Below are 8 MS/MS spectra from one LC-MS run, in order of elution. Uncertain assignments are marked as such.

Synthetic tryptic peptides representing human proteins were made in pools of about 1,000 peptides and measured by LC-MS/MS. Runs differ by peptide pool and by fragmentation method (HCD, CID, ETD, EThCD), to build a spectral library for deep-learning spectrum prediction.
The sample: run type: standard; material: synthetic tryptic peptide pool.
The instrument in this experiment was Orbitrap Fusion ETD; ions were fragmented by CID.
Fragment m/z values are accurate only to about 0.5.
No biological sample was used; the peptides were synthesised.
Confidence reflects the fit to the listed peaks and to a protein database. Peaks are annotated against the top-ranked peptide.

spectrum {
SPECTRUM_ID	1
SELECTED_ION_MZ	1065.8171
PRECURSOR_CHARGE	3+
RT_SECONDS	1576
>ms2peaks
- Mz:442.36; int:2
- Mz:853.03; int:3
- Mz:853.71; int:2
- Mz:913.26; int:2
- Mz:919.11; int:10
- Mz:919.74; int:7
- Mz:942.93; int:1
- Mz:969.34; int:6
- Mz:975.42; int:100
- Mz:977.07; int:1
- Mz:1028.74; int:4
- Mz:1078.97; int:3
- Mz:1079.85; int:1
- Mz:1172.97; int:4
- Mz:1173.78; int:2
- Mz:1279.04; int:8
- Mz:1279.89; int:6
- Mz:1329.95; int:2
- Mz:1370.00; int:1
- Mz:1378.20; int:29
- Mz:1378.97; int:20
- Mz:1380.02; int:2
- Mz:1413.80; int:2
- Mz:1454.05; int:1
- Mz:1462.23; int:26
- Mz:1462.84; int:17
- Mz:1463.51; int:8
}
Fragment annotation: 1078.97 y20²⁺ | 1172.97 y22²⁺ +ST | 1279.04 y24²⁺ +PD | 853.03 y24³⁺ | 919.11 y26³⁺ +PT | 442.36 b4 | 1462.84 b28²⁺
Candidate peptides:
* LC[Carbamidomethyl]PAPTPDSTPGLSQGGETC[Carbamidomethyl]QQGC[Carbamidomethyl]PGRNPR - 60%
Measured neutral mass: 3194.429 Da

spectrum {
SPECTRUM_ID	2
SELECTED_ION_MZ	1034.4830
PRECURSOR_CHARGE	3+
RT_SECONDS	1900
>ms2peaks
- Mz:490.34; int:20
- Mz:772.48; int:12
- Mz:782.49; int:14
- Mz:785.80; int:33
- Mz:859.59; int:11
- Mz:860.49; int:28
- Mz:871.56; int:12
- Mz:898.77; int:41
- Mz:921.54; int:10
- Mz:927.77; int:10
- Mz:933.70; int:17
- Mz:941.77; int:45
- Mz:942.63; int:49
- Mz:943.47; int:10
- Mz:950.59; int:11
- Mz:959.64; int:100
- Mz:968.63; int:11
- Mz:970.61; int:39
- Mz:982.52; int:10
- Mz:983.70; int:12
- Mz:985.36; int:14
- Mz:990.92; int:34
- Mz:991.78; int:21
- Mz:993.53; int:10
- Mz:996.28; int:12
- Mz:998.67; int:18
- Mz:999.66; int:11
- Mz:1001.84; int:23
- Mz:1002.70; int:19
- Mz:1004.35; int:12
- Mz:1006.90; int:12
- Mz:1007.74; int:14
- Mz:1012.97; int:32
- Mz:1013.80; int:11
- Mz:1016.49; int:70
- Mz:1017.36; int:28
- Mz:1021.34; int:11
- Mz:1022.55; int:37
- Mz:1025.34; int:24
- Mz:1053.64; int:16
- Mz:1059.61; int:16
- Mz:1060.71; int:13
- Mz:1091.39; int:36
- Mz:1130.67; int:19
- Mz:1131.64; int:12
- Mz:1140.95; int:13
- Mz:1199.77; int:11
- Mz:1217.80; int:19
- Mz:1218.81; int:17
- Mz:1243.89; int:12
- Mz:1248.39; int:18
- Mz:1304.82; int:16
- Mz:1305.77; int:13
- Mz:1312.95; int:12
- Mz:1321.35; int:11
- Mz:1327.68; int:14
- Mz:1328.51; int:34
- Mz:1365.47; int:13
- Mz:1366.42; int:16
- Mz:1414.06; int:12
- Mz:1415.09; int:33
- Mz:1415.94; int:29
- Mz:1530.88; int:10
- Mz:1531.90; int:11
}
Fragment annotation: 782.49 y7 | 982.52 y9 +TV | 1053.64 y10 +A | 933.70 y18²⁺ | 990.92 y19²⁺ +D | 1091.39 y21²⁺ +SL | 1140.95 y22²⁺ +V | 1248.39 y24²⁺ +SQ | 1312.95 y25²⁺ +E | 941.77 y27³⁺ +AQ | 921.54 b8 | 968.63 b18²⁺ | 1025.34 b19²⁺ +I | 959.64 b18-H2O²⁺
Candidate peptides:
* YDAQESQVSLDGRSSPSQIATVTGNM[Oxidation]ESK - 90%
Modifications: oxidation on M26; Molecular formula: C126H205N37O52S; Error: +0.5 ppm; Measured neutral mass: 3100.427 Da

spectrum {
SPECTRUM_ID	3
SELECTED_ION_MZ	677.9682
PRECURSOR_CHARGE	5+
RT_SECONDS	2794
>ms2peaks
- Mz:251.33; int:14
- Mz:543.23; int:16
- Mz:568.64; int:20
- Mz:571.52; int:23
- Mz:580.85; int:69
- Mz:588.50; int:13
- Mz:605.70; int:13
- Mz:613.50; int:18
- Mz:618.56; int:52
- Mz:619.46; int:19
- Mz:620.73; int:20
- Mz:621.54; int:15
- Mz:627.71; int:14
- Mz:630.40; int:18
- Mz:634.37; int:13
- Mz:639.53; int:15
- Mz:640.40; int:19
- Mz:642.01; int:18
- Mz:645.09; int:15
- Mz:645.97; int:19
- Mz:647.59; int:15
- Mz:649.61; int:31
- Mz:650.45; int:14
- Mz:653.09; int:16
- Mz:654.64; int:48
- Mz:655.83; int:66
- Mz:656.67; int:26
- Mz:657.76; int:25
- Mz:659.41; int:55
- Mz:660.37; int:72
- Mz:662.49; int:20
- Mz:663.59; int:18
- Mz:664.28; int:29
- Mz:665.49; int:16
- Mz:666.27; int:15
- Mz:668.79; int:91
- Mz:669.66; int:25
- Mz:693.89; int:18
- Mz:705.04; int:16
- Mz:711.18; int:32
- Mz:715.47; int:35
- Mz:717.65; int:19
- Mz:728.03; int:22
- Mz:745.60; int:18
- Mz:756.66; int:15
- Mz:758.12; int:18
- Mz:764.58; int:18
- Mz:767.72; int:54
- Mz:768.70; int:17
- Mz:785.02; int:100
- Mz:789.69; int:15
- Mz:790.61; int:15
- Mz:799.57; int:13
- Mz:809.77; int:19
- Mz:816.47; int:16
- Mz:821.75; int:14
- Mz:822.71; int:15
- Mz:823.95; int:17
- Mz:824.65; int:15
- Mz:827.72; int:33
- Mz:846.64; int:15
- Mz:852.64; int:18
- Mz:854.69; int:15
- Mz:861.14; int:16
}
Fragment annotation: 715.47 y6 | 852.64 y7 +H | 711.18 y13²⁺ | 767.72 y14²⁺ +L | 823.95 y15²⁺ +I | 660.37 y18³⁺ +PPH | 705.04 b11²⁺ | 580.85 b14³⁺ +PPH | 618.56 y5 or b15³⁺
Candidate peptides:
* LHLQNC[Carbamidomethyl]HYQTIPPHILLATGLIHPSVAWR - 90%
Modifications: carbamidomethylation on C6; Molecular formula: C156H241N45O38S; Error: +0.5 ppm; Measured neutral mass: 3384.805 Da

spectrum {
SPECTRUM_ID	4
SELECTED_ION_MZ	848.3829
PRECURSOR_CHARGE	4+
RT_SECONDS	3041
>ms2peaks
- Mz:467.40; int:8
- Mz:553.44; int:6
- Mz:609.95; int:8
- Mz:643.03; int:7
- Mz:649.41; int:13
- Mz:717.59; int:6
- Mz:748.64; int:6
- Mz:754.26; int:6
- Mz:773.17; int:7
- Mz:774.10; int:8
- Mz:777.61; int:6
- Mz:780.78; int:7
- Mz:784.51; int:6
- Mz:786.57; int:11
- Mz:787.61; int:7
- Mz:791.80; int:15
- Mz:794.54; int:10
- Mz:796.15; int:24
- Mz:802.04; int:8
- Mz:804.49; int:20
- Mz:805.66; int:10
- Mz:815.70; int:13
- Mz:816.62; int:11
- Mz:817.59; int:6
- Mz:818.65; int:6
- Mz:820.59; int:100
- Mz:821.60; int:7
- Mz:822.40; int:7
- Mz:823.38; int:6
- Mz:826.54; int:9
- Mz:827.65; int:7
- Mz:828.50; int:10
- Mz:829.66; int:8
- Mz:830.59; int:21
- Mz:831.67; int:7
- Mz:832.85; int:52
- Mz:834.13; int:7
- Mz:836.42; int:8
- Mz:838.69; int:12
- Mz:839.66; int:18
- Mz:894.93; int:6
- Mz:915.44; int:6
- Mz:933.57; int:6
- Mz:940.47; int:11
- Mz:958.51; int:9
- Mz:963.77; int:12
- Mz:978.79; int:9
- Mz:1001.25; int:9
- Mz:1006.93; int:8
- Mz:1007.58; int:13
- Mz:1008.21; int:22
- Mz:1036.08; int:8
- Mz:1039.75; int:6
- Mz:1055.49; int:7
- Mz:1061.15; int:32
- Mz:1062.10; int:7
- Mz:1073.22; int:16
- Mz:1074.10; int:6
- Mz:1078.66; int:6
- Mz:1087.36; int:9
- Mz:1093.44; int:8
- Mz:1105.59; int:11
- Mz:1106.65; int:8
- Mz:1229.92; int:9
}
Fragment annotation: 649.41 y5 | 786.57 y6 +H | 933.57 y7 +F | 467.40 y7²⁺ | 1105.59 y9 +GD | 609.95 y10²⁺ +L | 838.69 y14²⁺ | 894.93 y15²⁺ +I | 963.77 y16²⁺ +H | 1006.93 y17²⁺ +S | 791.80 y20³⁺ +LM[Oxidation]V | 940.47 y24³⁺ | 1061.15 y27³⁺ +C[Carbamidomethyl]SD | 1093.44 y28³⁺ +P | 802.04 b14²⁺ | 1229.92 b22²⁺ | 1073.22 b28³⁺ | 978.79 y25³⁺ or b17²⁺ | 787.61 y6 M+1 | 1106.65 y9 M+1
Candidate peptides:
* LPC[Carbamidomethyl]SDNC[Carbamidomethyl]TALM[Oxidation]VSHILQSELGDFHEETDR - 99%
Modifications: carbamidomethylation on C3, carbamidomethylation on C7 and oxidation on M11; Molecular formula: C140H220N40O52S3; Error: +1.8 ppm; Measured neutral mass: 3389.502 Da

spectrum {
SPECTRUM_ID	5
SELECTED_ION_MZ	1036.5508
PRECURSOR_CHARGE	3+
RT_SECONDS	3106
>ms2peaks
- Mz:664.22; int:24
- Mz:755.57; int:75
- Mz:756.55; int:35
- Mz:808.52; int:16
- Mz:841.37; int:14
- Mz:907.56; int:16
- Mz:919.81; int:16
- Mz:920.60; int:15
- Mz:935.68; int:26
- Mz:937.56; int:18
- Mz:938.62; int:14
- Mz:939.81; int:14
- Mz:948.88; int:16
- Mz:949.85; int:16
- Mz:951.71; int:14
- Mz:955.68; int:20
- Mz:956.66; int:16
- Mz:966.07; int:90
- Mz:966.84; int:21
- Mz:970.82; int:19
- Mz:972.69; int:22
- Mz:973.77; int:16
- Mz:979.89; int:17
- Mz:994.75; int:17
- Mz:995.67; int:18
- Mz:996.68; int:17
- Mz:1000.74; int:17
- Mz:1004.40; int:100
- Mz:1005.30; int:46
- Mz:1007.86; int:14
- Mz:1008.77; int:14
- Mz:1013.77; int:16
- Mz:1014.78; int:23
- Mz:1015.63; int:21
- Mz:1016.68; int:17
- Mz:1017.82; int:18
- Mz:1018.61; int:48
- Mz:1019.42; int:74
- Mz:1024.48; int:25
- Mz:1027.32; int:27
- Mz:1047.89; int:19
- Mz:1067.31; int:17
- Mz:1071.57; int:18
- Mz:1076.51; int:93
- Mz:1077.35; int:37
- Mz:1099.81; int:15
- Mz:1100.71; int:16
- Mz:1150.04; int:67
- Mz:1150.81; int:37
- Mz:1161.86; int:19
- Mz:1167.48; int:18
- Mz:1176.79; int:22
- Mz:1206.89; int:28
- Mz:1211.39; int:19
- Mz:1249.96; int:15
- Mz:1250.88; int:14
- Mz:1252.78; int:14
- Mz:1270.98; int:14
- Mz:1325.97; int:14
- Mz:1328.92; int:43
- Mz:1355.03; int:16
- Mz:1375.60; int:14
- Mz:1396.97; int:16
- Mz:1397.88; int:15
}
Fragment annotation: 951.71 y9 | 970.82 y17²⁺ | 1019.42 y18²⁺ +P | 1047.89 y19²⁺ +G | 1161.86 y21²⁺ +DL | 1211.39 y22²⁺ +V | 1355.03 y25²⁺ +SSL | 1071.57 b12
Candidate peptides:
* SAAGLSSLVDLGPPLM[Oxidation]EKQVFAYSTATIPK - 90%
Modifications: oxidation on M16; Molecular formula: C140H227N33O44S; Error: +1.5 ppm; Measured neutral mass: 3106.631 Da

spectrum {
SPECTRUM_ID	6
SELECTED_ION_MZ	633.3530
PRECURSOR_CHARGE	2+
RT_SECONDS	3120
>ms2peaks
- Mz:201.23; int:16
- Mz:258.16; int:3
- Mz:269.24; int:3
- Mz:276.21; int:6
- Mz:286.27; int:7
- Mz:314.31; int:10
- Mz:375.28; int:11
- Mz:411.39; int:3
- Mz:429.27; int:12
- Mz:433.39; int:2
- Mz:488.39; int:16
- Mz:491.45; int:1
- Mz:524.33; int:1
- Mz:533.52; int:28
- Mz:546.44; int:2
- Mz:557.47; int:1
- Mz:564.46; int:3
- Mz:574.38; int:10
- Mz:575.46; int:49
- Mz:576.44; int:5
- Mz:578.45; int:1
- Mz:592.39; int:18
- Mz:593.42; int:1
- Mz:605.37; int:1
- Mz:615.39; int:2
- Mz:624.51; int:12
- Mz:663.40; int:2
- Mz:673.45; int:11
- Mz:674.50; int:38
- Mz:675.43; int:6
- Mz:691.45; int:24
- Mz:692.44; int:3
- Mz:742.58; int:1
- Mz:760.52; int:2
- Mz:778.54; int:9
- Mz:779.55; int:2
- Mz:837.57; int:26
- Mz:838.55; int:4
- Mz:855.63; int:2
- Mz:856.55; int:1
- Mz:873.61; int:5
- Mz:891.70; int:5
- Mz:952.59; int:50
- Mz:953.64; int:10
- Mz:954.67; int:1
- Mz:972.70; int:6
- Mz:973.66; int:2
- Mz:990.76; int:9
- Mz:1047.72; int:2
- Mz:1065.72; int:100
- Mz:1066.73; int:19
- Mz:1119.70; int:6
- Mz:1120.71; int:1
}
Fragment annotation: nothing assigned
Candidate peptides: unidentified
Measured neutral mass: 1264.691 Da

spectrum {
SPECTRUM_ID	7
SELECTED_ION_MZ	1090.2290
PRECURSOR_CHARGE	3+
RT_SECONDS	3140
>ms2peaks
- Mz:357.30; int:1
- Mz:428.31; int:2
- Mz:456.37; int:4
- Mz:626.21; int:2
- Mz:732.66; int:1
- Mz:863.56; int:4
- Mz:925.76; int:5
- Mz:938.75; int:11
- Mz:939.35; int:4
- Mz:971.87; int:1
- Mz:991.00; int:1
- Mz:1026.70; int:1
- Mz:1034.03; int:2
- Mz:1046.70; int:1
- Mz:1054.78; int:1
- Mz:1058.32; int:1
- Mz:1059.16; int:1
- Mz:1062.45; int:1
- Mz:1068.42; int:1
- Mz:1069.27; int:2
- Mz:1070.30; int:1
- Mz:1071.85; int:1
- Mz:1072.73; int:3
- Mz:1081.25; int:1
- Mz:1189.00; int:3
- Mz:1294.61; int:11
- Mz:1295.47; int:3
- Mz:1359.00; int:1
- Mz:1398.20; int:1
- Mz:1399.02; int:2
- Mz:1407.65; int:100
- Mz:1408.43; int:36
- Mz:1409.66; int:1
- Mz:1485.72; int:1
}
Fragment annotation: nothing assigned
Candidate peptides: unassigned
Measured neutral mass: 3267.665 Da

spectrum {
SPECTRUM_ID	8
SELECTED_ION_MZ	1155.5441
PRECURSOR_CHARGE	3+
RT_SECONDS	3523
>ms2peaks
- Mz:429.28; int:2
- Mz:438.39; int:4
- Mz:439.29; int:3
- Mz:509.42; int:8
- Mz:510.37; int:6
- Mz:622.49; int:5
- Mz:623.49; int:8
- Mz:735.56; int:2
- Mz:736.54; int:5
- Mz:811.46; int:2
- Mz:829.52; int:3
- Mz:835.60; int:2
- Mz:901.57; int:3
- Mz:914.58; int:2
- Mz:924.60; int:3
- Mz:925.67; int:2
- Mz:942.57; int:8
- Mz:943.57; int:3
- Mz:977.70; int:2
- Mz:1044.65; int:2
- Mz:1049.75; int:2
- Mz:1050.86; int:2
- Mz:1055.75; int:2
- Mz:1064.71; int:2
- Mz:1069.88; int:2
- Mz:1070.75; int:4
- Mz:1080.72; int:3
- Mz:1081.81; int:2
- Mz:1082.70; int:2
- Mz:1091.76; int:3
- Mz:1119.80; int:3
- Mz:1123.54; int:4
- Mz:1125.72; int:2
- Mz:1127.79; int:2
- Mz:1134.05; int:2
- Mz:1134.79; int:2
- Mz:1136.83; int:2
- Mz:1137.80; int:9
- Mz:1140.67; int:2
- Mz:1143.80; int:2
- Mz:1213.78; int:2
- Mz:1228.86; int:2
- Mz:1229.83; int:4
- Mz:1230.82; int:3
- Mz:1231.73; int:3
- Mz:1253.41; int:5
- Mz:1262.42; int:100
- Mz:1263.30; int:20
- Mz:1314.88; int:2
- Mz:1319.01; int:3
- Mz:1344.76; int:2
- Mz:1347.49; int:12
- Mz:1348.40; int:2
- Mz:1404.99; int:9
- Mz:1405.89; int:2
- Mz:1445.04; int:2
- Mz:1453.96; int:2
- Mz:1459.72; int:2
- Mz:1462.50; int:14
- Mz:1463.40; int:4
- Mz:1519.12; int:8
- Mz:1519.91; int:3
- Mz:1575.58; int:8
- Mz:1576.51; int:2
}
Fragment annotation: 901.57 y6 | 1344.76 y10 | 1459.72 y11 +D | 1213.78 y20²⁺ | 1262.42 y21²⁺ +P | 1347.49 y23²⁺ +GI | 1404.99 y24²⁺ +D | 1462.50 y25²⁺ +D | 1575.58 y27²⁺ +LL | 829.52 b7 | 942.57 b8 +I | 943.57 b8 M+1
Candidate peptides:
* WELLDDGIPGTEGEFFAKDLSQDTWYEFR - 90%
Modifications: none; Molecular formula: C160H222N36O51; Error: +6.3 ppm; Measured neutral mass: 3463.610 Da